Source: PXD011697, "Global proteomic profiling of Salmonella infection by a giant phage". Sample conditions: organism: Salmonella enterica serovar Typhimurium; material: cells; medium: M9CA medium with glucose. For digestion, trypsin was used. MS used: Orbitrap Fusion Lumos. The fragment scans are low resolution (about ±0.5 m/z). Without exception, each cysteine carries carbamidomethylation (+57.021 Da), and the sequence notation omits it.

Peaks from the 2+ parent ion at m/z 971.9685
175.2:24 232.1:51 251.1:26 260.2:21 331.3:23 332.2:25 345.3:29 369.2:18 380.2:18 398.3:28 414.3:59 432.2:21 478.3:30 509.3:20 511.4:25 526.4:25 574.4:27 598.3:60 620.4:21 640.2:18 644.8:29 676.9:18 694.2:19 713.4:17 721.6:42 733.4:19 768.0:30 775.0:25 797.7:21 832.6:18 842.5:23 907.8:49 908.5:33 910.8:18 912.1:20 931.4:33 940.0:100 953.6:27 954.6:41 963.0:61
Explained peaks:
| m/z | ion |
|---|---|
| 260.2 | y2 +LK |
| 331.3 | y3 +A |
| 478.3 | y4 +M(+15.99) |
| 832.6 | y8 |
| 232.1 | b2 +CA |
| 345.3 | b3 +I |
| 432.2 | b4 +S |
| 713.4 | b7 +GHS |
| 620.4 | b13++ |
| 676.9 | b14++ +L |
| 733.4 | b15++ +I |
| 574.4 | y5-NH3 |
| 414.3 | b4-H2O |
| 598.3 | a6 |
| 842.5 | b8-H2O or b17++ |
| 963.0 | p-H2O++ |
Plausible peptides: {"CAISGHSM(+15.99)GGHGALIM(+15.99)ALK": 0.99}
Modifications: oxidation on M8 and oxidation on M16; Explained intensity: 41%; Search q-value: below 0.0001; Neutral mass: 1941.922 Da